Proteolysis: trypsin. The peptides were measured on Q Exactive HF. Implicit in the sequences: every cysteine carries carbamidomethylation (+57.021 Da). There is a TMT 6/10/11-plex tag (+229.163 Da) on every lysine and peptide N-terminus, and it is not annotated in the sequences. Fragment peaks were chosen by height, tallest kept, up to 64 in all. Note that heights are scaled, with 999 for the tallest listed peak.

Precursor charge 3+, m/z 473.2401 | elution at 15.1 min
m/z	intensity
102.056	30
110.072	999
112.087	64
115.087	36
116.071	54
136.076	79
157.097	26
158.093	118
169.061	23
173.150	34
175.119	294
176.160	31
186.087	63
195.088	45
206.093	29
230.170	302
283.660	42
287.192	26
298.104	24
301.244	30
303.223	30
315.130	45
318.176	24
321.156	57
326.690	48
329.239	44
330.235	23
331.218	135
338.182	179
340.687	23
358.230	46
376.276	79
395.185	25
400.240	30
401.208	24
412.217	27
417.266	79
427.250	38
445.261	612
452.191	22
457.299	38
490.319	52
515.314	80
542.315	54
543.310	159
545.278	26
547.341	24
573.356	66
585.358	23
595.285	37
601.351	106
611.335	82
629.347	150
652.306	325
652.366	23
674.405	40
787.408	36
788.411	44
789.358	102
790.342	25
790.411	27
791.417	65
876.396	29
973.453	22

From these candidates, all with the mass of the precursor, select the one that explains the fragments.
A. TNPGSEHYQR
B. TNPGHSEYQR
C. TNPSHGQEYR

C, sequence TNPSHGQEYR. The number of matched b and y ions is 6 for A, 8 for B and 13 for C.

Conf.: almost certain
Interpreted peaks:
102.056: E immonium
110.072: H immonium
112.087: R-NH3 immonium
136.076: Y immonium
158.093: y1-NH3+
175.119: y1+
186.087: internal GQ
195.088: internal HG
230.170: intact tag
303.223: a1+
315.130: internal GQE
321.156: y2-NH3+
331.218: b1+
338.182: y2+
395.185: y6++
412.217: b6++
417.266: a2+
427.250: b2-H2O+
445.261: b2+
452.191: internal HGQE
542.315: b3+
595.285: y4+
601.351: a4+
611.335: b4-H2O+
629.347: b4+
652.306: y5+
789.358: y6+
876.396: y7+
973.453: y8+